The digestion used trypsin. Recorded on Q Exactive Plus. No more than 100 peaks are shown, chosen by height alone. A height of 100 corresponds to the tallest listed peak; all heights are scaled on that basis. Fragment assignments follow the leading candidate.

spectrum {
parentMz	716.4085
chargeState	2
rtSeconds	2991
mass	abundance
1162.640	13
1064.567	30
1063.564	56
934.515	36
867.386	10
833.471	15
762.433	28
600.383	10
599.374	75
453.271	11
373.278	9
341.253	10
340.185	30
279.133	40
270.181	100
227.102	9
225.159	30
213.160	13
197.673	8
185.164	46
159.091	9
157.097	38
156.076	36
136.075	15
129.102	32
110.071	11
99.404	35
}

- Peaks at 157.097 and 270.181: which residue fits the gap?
  The residue mass of leucine or isoleucine (L/I) is 113.084, which matches the gap of 113.084.

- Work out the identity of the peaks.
  y3 +IIK 373.278 | y5 +PE 599.374 | y6 +Y 762.433 | y7 +A 833.471 | y8 +T 934.515 | y9 +E 1063.564 | y10 +V 1162.640 | b2 +GV 157.097 | b3 +L 270.181 | a2 129.102 | VL-CO internal 185.164 | VL internal 213.160 | PE internal 227.102 | PEI internal 340.185 | PEII internal 453.271 | Y immonium 136.075 | y5 isotope 600.383 | y9 isotope 1064.567

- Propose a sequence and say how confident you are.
  #1 GVLVETAYPEIIK (99%)

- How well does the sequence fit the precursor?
  Against the calculated m/z of 716.4083, the error is +0.3 ppm.